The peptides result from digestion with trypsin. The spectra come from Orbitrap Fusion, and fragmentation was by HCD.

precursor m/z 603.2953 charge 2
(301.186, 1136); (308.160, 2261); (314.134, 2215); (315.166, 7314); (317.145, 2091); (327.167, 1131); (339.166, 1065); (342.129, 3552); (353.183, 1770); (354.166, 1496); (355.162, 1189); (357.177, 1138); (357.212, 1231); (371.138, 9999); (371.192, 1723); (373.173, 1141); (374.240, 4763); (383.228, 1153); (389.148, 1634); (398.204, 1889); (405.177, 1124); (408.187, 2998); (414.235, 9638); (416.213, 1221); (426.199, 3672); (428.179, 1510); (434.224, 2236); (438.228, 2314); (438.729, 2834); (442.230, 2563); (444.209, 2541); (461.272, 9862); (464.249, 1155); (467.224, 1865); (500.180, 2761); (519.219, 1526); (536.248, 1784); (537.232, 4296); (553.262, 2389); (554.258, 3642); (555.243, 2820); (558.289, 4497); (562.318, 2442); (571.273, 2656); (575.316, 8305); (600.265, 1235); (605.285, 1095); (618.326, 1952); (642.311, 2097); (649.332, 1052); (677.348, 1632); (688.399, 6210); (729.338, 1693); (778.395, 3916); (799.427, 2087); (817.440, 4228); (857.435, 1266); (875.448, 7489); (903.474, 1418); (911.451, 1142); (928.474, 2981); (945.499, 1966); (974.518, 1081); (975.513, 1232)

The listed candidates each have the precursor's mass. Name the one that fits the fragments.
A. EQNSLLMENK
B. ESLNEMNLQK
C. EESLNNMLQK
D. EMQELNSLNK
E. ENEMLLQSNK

D fits best. Looking at matched b and y ions, we get 0 for A, 1 for B, 0 for C, 7 for D and 0 for E.

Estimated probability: 99%
Fragment ions: {"y3": 374.240, "y4": 461.272, "y5": 575.316, "y6": 688.399, "y7": 817.440, "y8": 945.499, "b3": 389.148, "y3-NH3": 357.212, "y5-NH3": 558.289, "y7-H2O": 799.427, "y8-NH3": 928.474, "y8-H2O^2": 464.249, "b3-H2O": 371.138, "b4-H2O": 500.180, "internal-LNS": 315.166, "internal-ELN-H2O": 339.166, "internal-QEL-H2O": 353.183, "internal-ELN": 357.177, "internal-QEL": 371.192, "internal-ELNS": 444.209}